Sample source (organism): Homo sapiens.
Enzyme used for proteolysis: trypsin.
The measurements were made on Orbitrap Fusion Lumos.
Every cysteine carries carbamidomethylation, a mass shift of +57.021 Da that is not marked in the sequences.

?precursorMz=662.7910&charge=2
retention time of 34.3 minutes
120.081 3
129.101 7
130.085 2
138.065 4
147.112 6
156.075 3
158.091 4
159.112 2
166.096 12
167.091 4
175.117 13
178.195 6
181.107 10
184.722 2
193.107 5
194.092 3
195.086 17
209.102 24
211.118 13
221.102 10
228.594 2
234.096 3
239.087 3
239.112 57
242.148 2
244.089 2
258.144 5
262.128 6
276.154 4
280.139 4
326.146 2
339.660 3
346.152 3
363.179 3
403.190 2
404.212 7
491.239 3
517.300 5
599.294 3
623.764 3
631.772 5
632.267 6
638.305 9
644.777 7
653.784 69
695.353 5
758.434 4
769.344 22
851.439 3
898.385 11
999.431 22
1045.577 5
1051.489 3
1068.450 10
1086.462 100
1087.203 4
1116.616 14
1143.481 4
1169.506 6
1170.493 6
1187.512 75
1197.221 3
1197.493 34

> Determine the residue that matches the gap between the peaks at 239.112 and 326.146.
With a residue mass of 87.032, serine (S) matches the gap of 87.034.

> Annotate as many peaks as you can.
y1 175.117
y3 363.179
y4 491.239
y5 638.305
y6 769.344
y7 898.385
y8 999.431
y9 1086.462
y10 1187.512
b2 239.112
b3 326.146
y1-NH3 158.091
y3-NH3 346.152
y9-H2O 1068.450
y10-H2O 1169.506
y10-NH3 1170.493
b2-H2O 221.102
a2 211.118
p-H2O 2+ 653.784
immonium F 120.081

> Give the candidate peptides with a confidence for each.
HTSTEMFQGMR
Confidence: high
Alternative assignments: none in contention

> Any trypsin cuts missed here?
There are none.

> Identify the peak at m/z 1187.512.
At m/z 1187.512: y10, corresponding to the last 10 residues (TSTEMFQGMR), charge 1+.

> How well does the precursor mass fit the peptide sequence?
Using the theoretical m/z of 662.7923, one obtains an error of -1.9 ppm.

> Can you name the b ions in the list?
b2 and b3.